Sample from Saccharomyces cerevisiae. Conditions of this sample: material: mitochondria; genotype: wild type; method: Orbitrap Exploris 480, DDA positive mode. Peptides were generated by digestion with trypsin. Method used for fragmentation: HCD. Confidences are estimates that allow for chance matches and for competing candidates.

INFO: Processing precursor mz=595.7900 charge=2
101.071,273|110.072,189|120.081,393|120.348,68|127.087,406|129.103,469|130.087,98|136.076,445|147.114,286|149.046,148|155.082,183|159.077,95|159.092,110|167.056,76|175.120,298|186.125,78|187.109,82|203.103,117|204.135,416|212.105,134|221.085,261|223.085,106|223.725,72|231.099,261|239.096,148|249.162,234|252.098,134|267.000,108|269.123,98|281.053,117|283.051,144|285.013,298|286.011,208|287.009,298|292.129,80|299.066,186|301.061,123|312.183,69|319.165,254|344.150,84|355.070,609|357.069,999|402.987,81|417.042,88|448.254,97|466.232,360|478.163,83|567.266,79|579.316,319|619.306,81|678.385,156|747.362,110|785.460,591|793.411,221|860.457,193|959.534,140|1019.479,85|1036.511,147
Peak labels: 147.114 = y1, 204.135 = y2, 319.165 = y3, 466.232 = y4, 579.316 = y5, 678.385 = y6, 793.411 = y7, 155.082 = b2, 269.123 = b3, 129.103 = y1-H2O, 130.087 = y1-NH3, 186.125 = y2-H2O, 187.109 = y2-NH3, 1019.479 = y9-NH3, 252.098 = b3-NH3, 127.087 = a2, 344.150 = internal EDV, 120.081 = immonium F
Candidate peptides:
1) GPNEDVIFDGK, probability 0.99
Modified residues: none
Chemical formula: C52H79N13O19
Calculated monoisotopic mass: 1189.5615 Da
Precursor error: +3.3 ppm
Explained intensity: 34%
Cleavages seen: 9 of 10
Source protein: Translation initiation factor IF-2, mitochondrial (IFM1, P25038)
Protein's organism: Saccharomyces cerevisiae